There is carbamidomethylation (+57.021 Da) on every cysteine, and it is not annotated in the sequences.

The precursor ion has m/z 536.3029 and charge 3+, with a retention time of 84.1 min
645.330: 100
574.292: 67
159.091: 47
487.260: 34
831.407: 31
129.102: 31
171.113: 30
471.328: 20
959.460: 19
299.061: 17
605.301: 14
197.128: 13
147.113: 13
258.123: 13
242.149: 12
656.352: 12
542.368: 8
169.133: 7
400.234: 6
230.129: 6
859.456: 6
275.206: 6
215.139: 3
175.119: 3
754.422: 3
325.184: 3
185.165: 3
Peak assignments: 147.113 y1 +K; 275.206 y2 +K; 471.328 y4 +PV; 542.368 y5 +A; 656.352 y11^2; 754.422 y13^2 +PV; 197.128 b2 +VP; 129.102 y1-H2O; 169.133 a2
Hits:
#1 VPVHFINEEAPVKK (near certain)
Formula: C75H119N19O20; Precursor mass error: -0.6 ppm; Explained intensity: 21%; Bond coverage: 7 of 13; Source protein: Large ribosomal subunit protein bL25 (rplY, Q88PX7); Protein positions: 106-119; Species: Pseudomonas putida; Order not fixed by the main ion series: H4-E9, P11-V12
Apparently also in the isolation window: LGAWASPQSR (2+), giving 171.113 b2; 175.119 y1; 242.149 b3; 487.260 y4; 574.292 y5; 645.330 y6; 831.407 y7; 959.460 y9

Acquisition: In terms of species, the sample is from Pseudomonas putida KT2440. The sample: strain: PaW85 (KT2440 isogenic); material: whole cells; genotype: wild type; medium: M9 glucose + casamino acids; time: mid-log phase. For digestion, trypsin was used. Mass spectrometer used: LTQ Orbitrap XL.